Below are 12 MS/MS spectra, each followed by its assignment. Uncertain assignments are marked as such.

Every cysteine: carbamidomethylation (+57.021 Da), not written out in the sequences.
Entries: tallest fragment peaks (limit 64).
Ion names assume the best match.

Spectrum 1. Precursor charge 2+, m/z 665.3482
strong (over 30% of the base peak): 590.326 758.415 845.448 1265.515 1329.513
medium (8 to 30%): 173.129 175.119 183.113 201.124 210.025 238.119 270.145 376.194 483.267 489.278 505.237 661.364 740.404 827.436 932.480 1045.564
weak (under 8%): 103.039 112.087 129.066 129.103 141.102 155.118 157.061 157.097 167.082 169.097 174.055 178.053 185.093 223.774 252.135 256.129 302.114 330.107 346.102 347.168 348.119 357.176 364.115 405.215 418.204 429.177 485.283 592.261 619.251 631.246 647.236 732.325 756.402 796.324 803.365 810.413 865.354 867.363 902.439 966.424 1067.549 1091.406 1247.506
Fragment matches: 175.12: y1 +R, 376.19: y3 +NS, 489.28: y4 +L, 845.45: y8, 201.12: b2 +TV, 827.44: y8-H2O, 183.11: b2-H2O, 173.13: a2, 357.18: int(LDAG), 112.09: imm R-NH3
Ranking: {"TVHFLDAGLNSR": "35%"}

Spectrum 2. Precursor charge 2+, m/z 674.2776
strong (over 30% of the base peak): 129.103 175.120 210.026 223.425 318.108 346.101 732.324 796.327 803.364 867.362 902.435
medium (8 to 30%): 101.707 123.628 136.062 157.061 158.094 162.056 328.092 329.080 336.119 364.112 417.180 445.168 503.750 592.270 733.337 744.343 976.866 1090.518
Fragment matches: no ion series assigned
Ranking: no reliable match

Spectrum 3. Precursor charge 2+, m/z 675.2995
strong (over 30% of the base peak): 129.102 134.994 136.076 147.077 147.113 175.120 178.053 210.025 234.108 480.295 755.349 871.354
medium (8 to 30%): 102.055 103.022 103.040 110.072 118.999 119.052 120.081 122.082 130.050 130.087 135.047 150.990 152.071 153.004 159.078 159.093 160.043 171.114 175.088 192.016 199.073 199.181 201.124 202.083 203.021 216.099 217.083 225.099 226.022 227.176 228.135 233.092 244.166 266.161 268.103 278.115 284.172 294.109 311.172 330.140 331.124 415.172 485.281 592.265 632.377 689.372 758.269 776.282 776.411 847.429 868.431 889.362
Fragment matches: no ion series assigned
Ranking: unknown

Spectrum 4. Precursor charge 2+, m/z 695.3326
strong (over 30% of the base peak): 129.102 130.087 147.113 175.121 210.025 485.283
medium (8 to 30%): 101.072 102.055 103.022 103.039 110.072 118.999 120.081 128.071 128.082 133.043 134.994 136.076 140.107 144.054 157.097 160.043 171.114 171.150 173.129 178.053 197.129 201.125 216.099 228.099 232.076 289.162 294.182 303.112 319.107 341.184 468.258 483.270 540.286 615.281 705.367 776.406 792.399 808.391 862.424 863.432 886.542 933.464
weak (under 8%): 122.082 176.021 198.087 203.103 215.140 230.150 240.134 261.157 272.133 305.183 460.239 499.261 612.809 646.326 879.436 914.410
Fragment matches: no ion series assigned
Ranking: unassigned

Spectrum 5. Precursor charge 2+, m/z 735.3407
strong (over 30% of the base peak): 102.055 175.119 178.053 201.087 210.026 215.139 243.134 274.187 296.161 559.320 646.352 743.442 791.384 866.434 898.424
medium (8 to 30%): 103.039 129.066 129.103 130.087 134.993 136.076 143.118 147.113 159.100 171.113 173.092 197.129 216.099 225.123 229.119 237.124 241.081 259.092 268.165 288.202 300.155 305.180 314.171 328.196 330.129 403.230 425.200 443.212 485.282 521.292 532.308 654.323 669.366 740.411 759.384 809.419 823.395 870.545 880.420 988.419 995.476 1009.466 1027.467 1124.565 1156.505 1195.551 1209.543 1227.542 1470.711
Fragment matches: 147.11: y1 +K, 880.42: y8, 1027.47: y9 +M(ox), 1156.51: y10 +E, 1227.54: y11 +A, 243.13: b2 +LE, 314.17: b3 +A, 443.21: b4 +E, 129.10: y1-H2O, 130.09: y1-NH3, 1209.54: y11-H2O, 225.12: b2-H2O, 296.16: b3-H2O, 425.20: b4-H2O, 215.14: a2, 330.13: int(EAE), 102.06: imm E
Ranking: {"LEAEM(ox)MAGM(ox)EVVK": "45%", "LEAEM(ox)M(ox)AGMEVVK": "40%", "LEAEMM(ox)AGM(ox)EVVK": "5%"}
Source protein: Uncharacterized protein (CHLRE_04g228650v5, A0A2K3DUU4)

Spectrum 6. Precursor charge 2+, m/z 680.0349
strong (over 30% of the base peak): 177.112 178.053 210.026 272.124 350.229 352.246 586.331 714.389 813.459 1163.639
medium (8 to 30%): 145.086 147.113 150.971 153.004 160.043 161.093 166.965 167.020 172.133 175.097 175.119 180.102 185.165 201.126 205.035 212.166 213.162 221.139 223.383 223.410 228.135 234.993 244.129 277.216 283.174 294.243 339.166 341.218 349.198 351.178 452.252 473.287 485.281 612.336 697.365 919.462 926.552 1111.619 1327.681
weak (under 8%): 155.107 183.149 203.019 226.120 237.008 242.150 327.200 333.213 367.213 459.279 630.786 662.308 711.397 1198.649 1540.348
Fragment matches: no ion series assigned
Ranking: unknown

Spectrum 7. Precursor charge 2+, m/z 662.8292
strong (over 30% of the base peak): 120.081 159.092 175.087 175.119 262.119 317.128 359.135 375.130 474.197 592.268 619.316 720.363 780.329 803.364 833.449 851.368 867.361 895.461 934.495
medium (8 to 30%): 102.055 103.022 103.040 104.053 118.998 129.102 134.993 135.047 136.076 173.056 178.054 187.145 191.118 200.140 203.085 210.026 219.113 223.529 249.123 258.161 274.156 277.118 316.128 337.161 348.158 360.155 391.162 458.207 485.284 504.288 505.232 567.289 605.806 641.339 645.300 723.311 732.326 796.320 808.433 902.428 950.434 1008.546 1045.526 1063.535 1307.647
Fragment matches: no ion series assigned
Ranking: unknown

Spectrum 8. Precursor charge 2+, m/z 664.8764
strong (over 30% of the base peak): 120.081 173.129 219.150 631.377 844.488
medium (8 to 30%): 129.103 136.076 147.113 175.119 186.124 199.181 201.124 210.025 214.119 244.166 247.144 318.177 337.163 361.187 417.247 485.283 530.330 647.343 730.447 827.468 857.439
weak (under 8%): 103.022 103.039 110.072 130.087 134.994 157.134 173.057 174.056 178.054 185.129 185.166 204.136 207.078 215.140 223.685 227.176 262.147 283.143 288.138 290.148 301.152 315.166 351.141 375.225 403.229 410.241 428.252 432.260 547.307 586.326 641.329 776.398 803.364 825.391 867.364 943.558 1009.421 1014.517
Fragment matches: no ion series assigned
Ranking: no confident match

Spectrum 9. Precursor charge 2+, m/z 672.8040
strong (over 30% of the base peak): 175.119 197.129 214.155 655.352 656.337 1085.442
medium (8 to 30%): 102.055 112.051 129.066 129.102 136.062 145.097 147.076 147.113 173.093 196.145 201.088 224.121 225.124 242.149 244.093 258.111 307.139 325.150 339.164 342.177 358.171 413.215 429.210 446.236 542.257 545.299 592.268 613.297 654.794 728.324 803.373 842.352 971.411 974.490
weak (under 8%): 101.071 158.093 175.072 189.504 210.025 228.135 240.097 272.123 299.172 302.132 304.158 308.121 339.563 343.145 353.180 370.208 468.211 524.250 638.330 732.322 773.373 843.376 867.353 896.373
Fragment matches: no ion series assigned
Ranking: unidentified

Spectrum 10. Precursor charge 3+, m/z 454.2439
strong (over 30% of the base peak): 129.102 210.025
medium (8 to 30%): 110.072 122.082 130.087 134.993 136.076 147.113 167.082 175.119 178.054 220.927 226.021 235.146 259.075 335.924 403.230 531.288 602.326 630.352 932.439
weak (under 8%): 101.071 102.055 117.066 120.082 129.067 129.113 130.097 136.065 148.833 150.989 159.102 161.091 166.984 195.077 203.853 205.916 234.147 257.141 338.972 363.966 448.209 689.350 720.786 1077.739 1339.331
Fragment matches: 175.12: y1 +R, 403.23: y3 +ID, 531.29: y4 +Q, 602.33: y5 +A, 689.35: y6 +S, 932.44: y8 +NE, 257.14: y4-H2O++, 101.07: imm Q, 102.06: imm E, 129.11: imm R
Ranking: {"TKAKNESAQIDR": "98%"}
Backbone bonds with an ion: 6 of 11 | Source protein: Nucleolar protein NET1 (NET1, P47035)

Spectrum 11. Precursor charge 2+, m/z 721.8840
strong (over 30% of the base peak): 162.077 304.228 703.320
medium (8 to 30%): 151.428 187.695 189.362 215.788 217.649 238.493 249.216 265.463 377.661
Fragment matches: 703.32: b5
Ranking: {"FDHFRPVPNVSK": "35%"}

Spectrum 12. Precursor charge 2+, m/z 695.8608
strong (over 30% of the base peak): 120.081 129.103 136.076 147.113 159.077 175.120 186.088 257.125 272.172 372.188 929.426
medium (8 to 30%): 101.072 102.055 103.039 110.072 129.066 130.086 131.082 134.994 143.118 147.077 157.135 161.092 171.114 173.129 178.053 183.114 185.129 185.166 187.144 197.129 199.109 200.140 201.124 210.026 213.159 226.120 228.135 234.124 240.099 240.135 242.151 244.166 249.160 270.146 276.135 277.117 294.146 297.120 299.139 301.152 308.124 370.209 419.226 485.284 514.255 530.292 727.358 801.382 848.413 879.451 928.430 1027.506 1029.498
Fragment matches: 147.11: y1 +K, 419.23: y4 +GNT, 848.41: y8, 129.10: y1-H2O, 130.09: y1-NH3, 270.15: b3-H2O, 161.09: a2
Ranking: {"STVLAALDSNGNTK": "40%", "AGATRSDAAGATAAAK selected as M+1": "15%"}

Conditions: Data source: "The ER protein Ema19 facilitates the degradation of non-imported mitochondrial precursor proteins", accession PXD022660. Species listed for the study: Chlamydomonas reinhardtii and Saccharomyces cerevisiae. Yeast grown in full glucose medium, glass-bead lysis, GFP-Trap pull-down, on-bead trypsin digest, C18 stage tips; 30 cm C18 column, 90 min gradient, Q Exactive HF, data-dependent top15 HCD. Peptides were produced with trypsin as the protease. Mass spectrometer: Q Exactive HF. Fragment peaks have been charge-reduced to 1+ wherever their charge could be determined.